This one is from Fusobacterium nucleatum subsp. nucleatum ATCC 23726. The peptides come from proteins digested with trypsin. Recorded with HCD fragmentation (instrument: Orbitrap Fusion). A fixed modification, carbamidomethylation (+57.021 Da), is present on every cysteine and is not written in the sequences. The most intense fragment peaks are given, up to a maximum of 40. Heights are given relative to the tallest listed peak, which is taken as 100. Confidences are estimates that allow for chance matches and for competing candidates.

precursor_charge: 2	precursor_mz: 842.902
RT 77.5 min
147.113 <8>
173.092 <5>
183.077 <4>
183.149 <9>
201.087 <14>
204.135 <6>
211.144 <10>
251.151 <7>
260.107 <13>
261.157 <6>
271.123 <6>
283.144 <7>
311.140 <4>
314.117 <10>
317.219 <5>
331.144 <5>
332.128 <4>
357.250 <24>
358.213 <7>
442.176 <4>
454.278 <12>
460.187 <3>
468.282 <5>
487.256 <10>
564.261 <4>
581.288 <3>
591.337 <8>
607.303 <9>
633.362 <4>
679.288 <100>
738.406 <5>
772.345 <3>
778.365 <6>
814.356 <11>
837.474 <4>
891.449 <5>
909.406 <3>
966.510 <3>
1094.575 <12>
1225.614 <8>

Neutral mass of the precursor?
1683.789 Da, obtained as 2 × (m/z − 1.00728).

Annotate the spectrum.
147.113 y(1); 173.092 a(2); 183.077 b(2)-18; 201.087 b(2); 204.135 y(2); 260.107 int MGA; 314.117 b(3)-18; 317.219 y(3); 331.144 int AMQ; 332.128 b(3); 442.176 b(4)-18; 454.278 y(4); 460.187 b(4); 591.337 y(5); 738.406 y(6); 837.474 y(7); 966.510 y(8); 1094.575 y(10); 1225.614 y(11)

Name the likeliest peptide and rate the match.
EAMQMGAEVFHHLGK
Certainty: 0.99

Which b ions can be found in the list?
b2, b3 and b4.

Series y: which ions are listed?
y1, y2, y3, y4, y5, y6, y7, y8, y10 and y11.

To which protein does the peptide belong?
Enolase (eno, Q8RI55), residues 177 to 191.